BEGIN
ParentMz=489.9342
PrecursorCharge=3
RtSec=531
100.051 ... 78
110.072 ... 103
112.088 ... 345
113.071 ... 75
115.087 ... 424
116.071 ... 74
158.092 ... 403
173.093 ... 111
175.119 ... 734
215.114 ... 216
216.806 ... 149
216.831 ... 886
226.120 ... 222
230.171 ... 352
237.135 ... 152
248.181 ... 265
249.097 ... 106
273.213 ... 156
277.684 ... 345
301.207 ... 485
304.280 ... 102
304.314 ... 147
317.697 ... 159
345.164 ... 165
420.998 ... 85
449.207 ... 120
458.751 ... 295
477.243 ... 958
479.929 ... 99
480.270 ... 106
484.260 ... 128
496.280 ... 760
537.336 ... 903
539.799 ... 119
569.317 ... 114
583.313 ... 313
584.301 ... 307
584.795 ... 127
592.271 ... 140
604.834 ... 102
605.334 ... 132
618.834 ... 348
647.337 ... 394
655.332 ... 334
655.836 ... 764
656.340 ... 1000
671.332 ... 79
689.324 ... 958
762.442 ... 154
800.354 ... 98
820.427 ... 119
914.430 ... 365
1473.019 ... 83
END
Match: (+229.16)-APRPQPDSSAGR
Confidence in the match: confident
Modifications: a TMT 6/10/11-plex tag on the N-terminus
Monoisotopic mass: 1466.7793 Da
Bonds covered: 9 of 11
Observed mass: 1466.781 Da
Order taken from the database: P2-R3, P4-Q5
What each peak is: 112.088 = imm(R-NH3), 158.092 = y1-NH3+, 175.119 = y1+, 215.114 = y2-NH3+, 226.120 = int(PQ), 230.171 = tag ion, 273.213 = a1+, 277.684 = b3++, 301.207 = b1+, 317.697 = b4-NH3++, 345.164 = y7++, 449.207 = y9-NH3++, 477.243 = y5+, 484.260 = prec-NH3+++, 496.280 = b7++, 537.336 = b3-NH3+, 539.799 = b8++, 583.313 = b9++, 584.301 = y11++, 592.271 = y6+, 618.834 = b10++, 647.337 = b11++, 689.324 = y7+, 762.442 = b5-NH3+, 800.354 = y8-NH3+, 914.430 = y9+

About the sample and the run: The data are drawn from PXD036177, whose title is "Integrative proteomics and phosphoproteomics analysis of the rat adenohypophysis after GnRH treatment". The sample was sourced from Rattus norvegicus. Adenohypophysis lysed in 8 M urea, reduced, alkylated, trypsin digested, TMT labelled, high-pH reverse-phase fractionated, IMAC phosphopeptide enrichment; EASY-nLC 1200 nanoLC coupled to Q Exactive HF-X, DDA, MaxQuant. Experimental condition: material: adenohypophysis; multiplexed conditions: negative control and GnRH (gonadorelin) treated. Proteolysis: trypsin. Fragmentation type: HCD.